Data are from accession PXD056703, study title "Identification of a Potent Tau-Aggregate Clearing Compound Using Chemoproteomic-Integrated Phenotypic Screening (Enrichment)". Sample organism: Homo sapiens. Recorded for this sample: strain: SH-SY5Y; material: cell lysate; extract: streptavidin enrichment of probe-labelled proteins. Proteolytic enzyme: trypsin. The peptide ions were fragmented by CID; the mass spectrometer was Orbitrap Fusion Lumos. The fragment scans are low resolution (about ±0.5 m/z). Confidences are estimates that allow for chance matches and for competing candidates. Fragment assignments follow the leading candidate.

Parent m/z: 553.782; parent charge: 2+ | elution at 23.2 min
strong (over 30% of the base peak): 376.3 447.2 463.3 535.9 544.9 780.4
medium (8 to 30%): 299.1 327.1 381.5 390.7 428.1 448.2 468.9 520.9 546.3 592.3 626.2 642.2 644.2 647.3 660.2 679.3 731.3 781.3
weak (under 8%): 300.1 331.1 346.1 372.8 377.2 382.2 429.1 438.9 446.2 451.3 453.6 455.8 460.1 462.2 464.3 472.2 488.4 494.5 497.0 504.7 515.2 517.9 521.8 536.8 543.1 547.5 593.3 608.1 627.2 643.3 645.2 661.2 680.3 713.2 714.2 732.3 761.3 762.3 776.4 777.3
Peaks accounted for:
parent-18^2+: 544.9
y2: 463.3
y5: 780.4
y1: 376.3
a2: 299.1
y4: 679.3
b5: 644.2
b2: 327.1
b3: 428.1
y5 isotope: 781.3
b6: 731.3
b5-18: 626.2
y3: 592.3
y5^2+: 390.7
y2 isotope: 464.3
b4: 515.2
b6-18: 713.2
y4 isotope: 680.3
b5-18 isotope: 627.2
y5-18: 762.3
b5 isotope: 645.2
b6-18 isotope: 714.2
y1 isotope: 377.2
b3 isotope: 429.1
y2-17: 446.2
b6 isotope: 732.3
y3 isotope: 593.3
Candidate: YYTSESK(tmt), secure
Modified residues: a TMT 6/10/11-plex tag on K7
Formula: C47[13C]4H76N9[15N]O17
Matched intensity: 57%
Cleavages seen: 5 of 6
Protein's organism: Homo sapiens